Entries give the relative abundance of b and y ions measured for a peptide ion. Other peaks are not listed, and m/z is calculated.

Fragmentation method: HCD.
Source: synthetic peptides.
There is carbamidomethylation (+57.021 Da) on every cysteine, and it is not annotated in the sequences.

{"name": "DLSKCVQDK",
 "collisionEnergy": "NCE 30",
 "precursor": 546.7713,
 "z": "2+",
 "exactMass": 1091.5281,
 "mz": [147.1128, 229.1183, 262.1397, 316.1503, 389.1998, 390.1983, 432.7158, 444.2453, 489.2579, 489.2667, 604.2759, 649.2974, 703.3444, 777.3923, 831.4029, 864.4244, 946.4299],
 "intensity": [261, 404, 351, 99, 148, 153, 1000, 38, 808, 808, 91, 696, 127, 349, 93, 972, 161],
 "assignment": ["y(1)", "b(2)", "y(2)", "b(3)", "y(6) 2+", "y(3)", "y(7) 2+", "b(4)", "y(8) 2+", "y(4)", "b(5)", "y(5)", "b(6)", "y(6)", "b(7)", "y(7)", "b(8)"]}

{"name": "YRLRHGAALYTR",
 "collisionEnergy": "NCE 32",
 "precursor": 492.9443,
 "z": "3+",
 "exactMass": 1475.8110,
 "mz": [175.1190, 276.1666, 276.6606, 295.1821, 320.1717, 363.7115, 376.2085, 392.2223, 427.7408, 433.2558, 439.2299, 444.7379, 463.2594, 519.8014, 522.7885, 552.3140, 579.3306, 589.3569, 601.3331, 623.3511, 651.8569, 694.3882, 751.4097, 888.4686],
 "intensity": [838, 118, 22, 388, 142, 109, 34, 46, 81, 83, 581, 649, 270, 867, 128, 509, 1000, 205, 918, 822, 373, 401, 772, 265],
 "assignment": ["y(1)", "y(2)", "y(4) 2+", "b(4) 2+", "b(2)", "b(5) 2+", "y(7) 2+", "b(6) 2+", "b(7) 2+", "b(3)", "y(3)", "y(8) 2+", "b(8) 2+", "b(9) 2+", "y(9) 2+", "y(4)", "y(10) 2+", "b(4)", "b(10) 2+", "y(5)", "b(11) 2+", "y(6)", "y(7)", "y(8)"]}

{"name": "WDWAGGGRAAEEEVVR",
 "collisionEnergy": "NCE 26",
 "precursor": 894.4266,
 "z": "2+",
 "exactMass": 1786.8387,
 "mz": [175.1190, 373.2558, 488.1928, 502.2984, 631.3409, 708.3024, 743.8735, 757.8366, 831.4207, 886.3954, 902.4578, 1157.5123, 1286.5549, 1613.7343],
 "intensity": [52, 41, 10, 44, 47, 15, 1000, 12, 14, 89, 31, 31, 35, 12],
 "assignment": ["y(1)", "y(3)", "b(3)", "y(4)", "y(5)", "b(13) 2+", "y(14) 2+", "b(14) 2+", "y(7)", "b(8)", "y(8)", "b(11)", "b(12)", "b(15)"]}

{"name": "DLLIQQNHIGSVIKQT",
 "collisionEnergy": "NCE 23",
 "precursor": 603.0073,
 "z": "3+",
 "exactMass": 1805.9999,
 "mz": [120.0655, 229.1183, 248.1241, 342.2024, 376.2191, 455.2864, 481.7563, 491.7876, 538.2984, 548.8091, 566.8091, 583.3450, 588.3715, 610.3251, 612.8384, 659.8593, 675.4036, 676.8677, 711.4036, 716.4014, 732.4250, 733.4097, 780.4489, 789.9517, 844.4781, 962.5054],
 "intensity": [10, 426, 32, 454, 34, 116, 12, 13, 11, 46, 7, 16, 5, 7, 129, 18, 16, 660, 13, 19, 56, 1000, 5, 709, 7, 6],
 "assignment": ["y(1)", "b(2)", "y(2)", "b(3)", "y(3)", "b(4)", "b(8) 2+", "y(9) 2+", "b(9) 2+", "y(10) 2+", "b(10) 2+", "b(5)", "y(5)", "b(11) 2+", "y(11) 2+", "b(12) 2+", "y(6)", "y(12) 2+", "b(6)", "b(13) 2+", "y(7)", "y(13) 2+", "b(14) 2+", "y(14) 2+", "b(15) 2+", "b(8)"]}

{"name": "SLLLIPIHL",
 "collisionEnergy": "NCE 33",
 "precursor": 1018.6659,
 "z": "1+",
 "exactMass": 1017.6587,
 "mz": [201.1234, 269.1608, 314.2074, 382.2449, 427.2915, 479.2976, 540.3755, 592.3817, 637.4283, 705.4658, 818.5499, 887.5713],
 "intensity": [236, 979, 1000, 57, 395, 815, 47, 99, 35, 11, 10, 24],
 "assignment": ["b(2)", "y(2)", "b(3)", "y(3)", "b(4)", "y(4)", "b(5)", "y(5)", "b(6)", "y(6)", "y(7)", "b(8)"]}

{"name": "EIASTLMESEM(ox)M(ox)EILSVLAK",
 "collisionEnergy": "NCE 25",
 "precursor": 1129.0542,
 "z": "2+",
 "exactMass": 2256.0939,
 "mz": [218.1499, 331.2340, 430.3024, 502.2508, 517.3344, 615.3348, 630.4185, 746.3753, 928.9564, 1007.9909, 1166.6160, 1295.6586, 1382.6906, 1511.7332, 1642.7737],
 "intensity": [194, 856, 249, 131, 807, 186, 238, 172, 139, 618, 178, 219, 1000, 628, 566],
 "assignment": ["y(2)", "y(3)", "y(4)", "b(5)", "y(5)", "b(6)", "y(6)", "b(7)", "y(16) 2+", "y(18) 2+", "y(10)", "y(11)", "y(12)", "y(13)", "y(14)"]}

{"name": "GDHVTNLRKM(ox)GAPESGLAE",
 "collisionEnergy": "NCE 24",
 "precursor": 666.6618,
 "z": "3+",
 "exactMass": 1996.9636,
 "mz": [148.0604, 173.0557, 219.0975, 310.1146, 332.1816, 389.2031, 409.1830, 447.2330, 476.2351, 510.2307, 613.3090, 624.2736, 648.8275, 702.3304, 737.3577, 744.8774, 761.8752, 795.4012, 805.3912, 833.9019, 844.9354, 890.4440, 893.4588, 913.4649, 925.9625],
 "intensity": [427, 4, 781, 104, 33, 15, 87, 11, 23, 18, 6, 9, 83, 24, 14, 8, 98, 82, 70, 521, 74, 1000, 13, 8, 426],
 "assignment": ["y(1)", "b(2)", "y(2)", "b(3)", "y(3)", "y(4)", "b(4)", "b(8) 2+", "y(5)", "b(5)", "b(11) 2+", "b(6)", "b(12) 2+", "y(7)", "b(7)", "y(14) 2+", "b(14) 2+", "y(15) 2+", "b(15) 2+", "b(16) 2+", "y(16) 2+", "b(17) 2+", "b(8)", "y(17) 2+", "b(18) 2+"]}

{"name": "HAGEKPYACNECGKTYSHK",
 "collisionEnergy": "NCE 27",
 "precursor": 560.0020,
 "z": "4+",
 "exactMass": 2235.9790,
 "mz": [147.1128, 209.1033, 310.6612, 392.1928, 395.1674, 427.7114, 490.7346, 507.7267, 523.2623, 572.2486, 629.2695, 635.3148, 676.9683, 692.2927, 697.6318, 700.6473, 727.8112, 737.7955, 809.3428, 857.8693],
 "intensity": [354, 532, 205, 326, 160, 148, 184, 106, 390, 521, 329, 312, 984, 438, 739, 1000, 473, 171, 302, 275],
 "assignment": ["y(1)", "b(2)", "b(6) 2+", "b(7) 2+", "b(4)", "b(8) 2+", "y(8) 2+", "b(9) 2+", "b(5)", "y(14) 3+", "b(11) 2+", "y(5)", "y(17) 3+", "y(11) 2+", "b(18) 3+", "y(18) 3+", "y(12) 2+", "b(13) 2+", "y(13) 2+", "y(14) 2+"]}

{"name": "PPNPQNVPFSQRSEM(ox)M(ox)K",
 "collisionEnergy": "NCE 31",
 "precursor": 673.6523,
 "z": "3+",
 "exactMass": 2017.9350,
 "mz": [147.1128, 195.1128, 294.1482, 309.1557, 534.2671, 636.7892, 648.3100, 747.3784, 789.8866, 807.3741, 855.9005, 863.4043, 912.9220, 936.9220, 961.4484, 1272.5712],
 "intensity": [151, 74, 48, 483, 127, 480, 441, 499, 201, 47, 1000, 267, 169, 69, 143, 276],
 "assignment": ["y(1)", "b(2)", "y(2)", "b(3)", "b(5)", "y(10) 2+", "b(6)", "b(7)", "b(14) 2+", "y(13) 2+", "y(14) 2+", "b(15) 2+", "y(15) 2+", "b(16) 2+", "y(16) 2+", "y(10)"]}